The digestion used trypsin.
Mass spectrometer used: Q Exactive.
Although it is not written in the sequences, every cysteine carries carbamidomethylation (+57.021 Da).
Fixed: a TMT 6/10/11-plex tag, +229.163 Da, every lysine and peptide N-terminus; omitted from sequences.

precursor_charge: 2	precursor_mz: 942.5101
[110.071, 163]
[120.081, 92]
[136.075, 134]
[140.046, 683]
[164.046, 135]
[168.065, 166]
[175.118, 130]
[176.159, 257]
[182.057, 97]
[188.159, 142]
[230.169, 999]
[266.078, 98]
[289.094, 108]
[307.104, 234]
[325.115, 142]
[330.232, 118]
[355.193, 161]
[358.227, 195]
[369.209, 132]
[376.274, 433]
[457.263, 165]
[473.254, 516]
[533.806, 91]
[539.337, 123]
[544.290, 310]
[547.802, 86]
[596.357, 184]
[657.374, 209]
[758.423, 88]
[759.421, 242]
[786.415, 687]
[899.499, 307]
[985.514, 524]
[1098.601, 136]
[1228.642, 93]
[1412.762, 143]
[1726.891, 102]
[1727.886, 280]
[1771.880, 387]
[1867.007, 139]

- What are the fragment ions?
  376.274 [y1 +K], 539.337 [y2 +Y], 596.357 [y3 +G], 759.421 [y4 +Y], 985.514 [y6 +PE], 1098.601 [y7 +L], 358.227 [b1 +Q], 473.254 [b2 +D], 544.290 [b3 +A], 657.374 [b4 +L], 786.415 [b5 +E], 899.499 [b6 +L], 330.232 [a1], 758.423 [a5], 136.075 [imm. Y], 230.169 [whole tag]

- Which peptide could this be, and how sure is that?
  1. QDALELPEYGYK | secure

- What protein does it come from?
  Methyltransferase domain-containing protein (NEMVEDRAFT_v1g240279, A7RRY0), residues 169 to 180.